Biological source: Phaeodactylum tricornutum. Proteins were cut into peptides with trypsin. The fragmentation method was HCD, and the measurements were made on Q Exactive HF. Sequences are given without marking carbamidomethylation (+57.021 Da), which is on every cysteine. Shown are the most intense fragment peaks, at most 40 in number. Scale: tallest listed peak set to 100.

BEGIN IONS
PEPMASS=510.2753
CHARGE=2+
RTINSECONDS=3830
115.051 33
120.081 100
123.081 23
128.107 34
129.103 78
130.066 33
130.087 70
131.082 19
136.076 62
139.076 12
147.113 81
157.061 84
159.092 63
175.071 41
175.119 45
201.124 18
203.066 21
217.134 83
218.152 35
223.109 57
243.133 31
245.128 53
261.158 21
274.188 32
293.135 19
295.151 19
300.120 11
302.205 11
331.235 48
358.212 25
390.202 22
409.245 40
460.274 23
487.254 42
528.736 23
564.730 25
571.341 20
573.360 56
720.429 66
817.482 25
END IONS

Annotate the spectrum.
y1+	147.11
y2+	218.15
y3+	331.24
y4+	460.27
y5+	573.36
y6+	720.43
y7+	817.48
y7++	409.25
b2+	203.07
b3+	300.12
y1-H2O+	129.10
y1-NH3+	130.09
y2-NH3+	201.12
a2+	175.07
int(PFL)	358.21
int(FLE)	390.20
int(PFLE)	487.25
immonium F	120.08

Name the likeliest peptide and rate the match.
SDPFLELAK [99%]

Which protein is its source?
C2 domain-containing protein (PTTT1_LOCUS14182, A0A8J9SZX3), residues 153 to 161.

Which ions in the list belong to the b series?
b2 and b3.

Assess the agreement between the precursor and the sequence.
From the calculated m/z, 510.2740, an error of +2.5 ppm follows.

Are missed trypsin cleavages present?
Zero missed sites.